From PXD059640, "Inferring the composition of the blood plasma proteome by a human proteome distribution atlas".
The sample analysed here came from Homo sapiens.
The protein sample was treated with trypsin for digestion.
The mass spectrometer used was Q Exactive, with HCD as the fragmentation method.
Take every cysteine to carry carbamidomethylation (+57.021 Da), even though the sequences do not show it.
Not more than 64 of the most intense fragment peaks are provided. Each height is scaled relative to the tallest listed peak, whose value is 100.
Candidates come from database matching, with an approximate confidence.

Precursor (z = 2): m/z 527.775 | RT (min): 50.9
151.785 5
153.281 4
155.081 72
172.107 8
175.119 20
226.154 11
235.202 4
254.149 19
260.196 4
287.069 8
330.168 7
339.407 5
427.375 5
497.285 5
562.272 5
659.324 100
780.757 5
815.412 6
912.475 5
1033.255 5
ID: AAPGVPGWGSR
Match confidence: confident, 99%
Matched intensity: 77% | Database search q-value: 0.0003 | Precursor neutral mass: 1053.535 Da | Order not shown by the fragments: G4-V5, G7-S10
Matched peaks:
151.785 5 ?
153.281 4 ?
155.081 72 internal PG
172.107 8 ?
175.119 20 y1
226.154 11 ?
235.202 4 ?
254.149 19 internal PGV
260.196 4 ?
287.069 8 ?
330.168 7 y6++
339.407 5 ?
427.375 5 ?
497.285 5 ?
562.272 5 y5
659.324 100 y6
780.757 5 ?
815.412 6 y8
912.475 5 y9
1033.255 5 ?